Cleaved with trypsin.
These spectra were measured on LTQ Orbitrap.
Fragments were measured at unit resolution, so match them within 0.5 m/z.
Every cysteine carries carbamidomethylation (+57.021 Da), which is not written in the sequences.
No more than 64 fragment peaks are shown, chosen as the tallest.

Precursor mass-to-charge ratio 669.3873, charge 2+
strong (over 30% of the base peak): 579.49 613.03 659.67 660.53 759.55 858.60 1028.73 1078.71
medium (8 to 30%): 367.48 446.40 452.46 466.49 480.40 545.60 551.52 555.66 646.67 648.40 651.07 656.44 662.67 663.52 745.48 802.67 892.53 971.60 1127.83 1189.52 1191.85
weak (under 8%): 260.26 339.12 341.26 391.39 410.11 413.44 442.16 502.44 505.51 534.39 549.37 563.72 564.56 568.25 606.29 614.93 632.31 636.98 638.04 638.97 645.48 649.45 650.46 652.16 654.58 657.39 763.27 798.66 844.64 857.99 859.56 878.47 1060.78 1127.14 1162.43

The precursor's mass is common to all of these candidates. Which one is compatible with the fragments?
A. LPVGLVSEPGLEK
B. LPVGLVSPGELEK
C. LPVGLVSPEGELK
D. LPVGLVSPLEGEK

C; LPVGLVSPEGELK. For the b and y ions, the match counts are 13 for A, 12 for B, 16 for C and 12 for D.

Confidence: confident, 99%
Identified fragments: 260.26 is y2 | 367.48 is b4 | 446.40 is y4 | 452.46 is a5 | 480.40 is b5 | 551.52 is a6 | 555.66 is y11-H2O++ | 564.56 is y11++ | 579.49 is b6 | 613.03 is y12++ | 654.58 is y6-H2O | 759.55 is y7 | 858.60 is y8 | 859.56 is y8 isotope | 892.53 is b9 | 971.60 is y9 | 1028.73 is y10 | 1060.78 is b11-H2O | 1078.71 is b11 | 1127.83 is y11 | 1191.85 is b12